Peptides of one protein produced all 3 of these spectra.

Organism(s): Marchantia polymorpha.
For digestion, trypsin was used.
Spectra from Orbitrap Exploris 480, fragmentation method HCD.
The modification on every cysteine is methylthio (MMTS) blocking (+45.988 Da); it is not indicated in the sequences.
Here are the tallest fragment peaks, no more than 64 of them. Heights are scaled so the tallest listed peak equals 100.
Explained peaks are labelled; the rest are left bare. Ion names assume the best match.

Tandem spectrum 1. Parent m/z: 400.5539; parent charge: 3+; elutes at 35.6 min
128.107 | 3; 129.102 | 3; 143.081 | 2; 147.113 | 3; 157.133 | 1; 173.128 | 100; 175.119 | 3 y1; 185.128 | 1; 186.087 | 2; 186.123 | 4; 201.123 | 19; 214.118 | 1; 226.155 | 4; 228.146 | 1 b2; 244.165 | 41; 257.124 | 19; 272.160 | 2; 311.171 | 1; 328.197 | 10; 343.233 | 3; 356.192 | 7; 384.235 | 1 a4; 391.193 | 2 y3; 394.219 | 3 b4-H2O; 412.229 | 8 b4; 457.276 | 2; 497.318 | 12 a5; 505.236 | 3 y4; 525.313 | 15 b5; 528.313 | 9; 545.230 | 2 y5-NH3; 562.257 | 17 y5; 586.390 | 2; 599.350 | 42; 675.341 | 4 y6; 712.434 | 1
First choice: RAPSLLGNSER
Probability: 0.99

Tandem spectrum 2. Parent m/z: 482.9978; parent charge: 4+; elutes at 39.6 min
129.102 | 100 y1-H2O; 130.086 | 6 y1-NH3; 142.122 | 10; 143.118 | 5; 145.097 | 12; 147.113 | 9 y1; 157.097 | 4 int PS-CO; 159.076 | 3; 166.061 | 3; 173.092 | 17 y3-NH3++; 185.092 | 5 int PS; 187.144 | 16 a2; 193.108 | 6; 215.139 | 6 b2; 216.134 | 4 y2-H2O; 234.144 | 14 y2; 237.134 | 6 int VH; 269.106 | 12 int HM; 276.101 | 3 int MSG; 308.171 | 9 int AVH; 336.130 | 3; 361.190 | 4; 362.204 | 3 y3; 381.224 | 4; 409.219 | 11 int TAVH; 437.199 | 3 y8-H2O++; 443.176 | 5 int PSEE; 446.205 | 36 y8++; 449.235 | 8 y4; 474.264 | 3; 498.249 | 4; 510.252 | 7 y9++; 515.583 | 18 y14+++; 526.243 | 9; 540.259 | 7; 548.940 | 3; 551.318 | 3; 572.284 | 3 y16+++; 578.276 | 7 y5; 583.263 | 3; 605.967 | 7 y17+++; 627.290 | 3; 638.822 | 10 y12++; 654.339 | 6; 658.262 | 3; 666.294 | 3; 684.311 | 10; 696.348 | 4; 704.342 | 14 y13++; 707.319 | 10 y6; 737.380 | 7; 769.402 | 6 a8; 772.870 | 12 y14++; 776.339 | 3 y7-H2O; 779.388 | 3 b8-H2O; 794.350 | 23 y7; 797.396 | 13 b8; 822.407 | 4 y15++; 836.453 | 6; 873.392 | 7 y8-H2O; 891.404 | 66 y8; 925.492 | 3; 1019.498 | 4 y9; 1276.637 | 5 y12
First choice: ITAVHMSGLKPSEESQSK
Probability: 0.99

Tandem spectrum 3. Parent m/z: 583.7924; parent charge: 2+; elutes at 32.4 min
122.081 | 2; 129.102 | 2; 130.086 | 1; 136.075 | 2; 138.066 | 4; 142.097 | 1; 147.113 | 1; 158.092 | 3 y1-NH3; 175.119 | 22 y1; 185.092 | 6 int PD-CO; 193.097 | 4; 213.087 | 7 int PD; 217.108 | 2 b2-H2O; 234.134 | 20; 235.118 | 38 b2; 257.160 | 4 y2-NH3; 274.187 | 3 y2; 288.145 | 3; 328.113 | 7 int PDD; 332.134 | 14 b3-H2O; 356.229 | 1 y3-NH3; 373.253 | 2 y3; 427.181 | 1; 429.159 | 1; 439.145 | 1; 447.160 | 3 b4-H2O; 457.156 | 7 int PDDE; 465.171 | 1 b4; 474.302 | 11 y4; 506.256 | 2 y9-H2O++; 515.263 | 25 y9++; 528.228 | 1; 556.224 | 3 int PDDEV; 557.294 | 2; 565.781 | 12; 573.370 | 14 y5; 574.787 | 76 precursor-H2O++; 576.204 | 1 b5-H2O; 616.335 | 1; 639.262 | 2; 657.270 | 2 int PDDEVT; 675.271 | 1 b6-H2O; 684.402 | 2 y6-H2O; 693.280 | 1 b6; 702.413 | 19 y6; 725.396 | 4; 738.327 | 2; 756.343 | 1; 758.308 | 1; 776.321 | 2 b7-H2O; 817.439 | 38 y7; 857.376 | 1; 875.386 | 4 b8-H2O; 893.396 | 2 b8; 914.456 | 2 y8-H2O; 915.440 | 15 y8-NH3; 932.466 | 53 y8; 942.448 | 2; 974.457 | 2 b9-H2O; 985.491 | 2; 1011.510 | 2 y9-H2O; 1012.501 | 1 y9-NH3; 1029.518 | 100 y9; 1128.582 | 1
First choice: HPDDEVTVVR
Probability: 0.99

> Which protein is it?
LysM domain-containing protein (AXG93_4448s1050, A0A176VD03).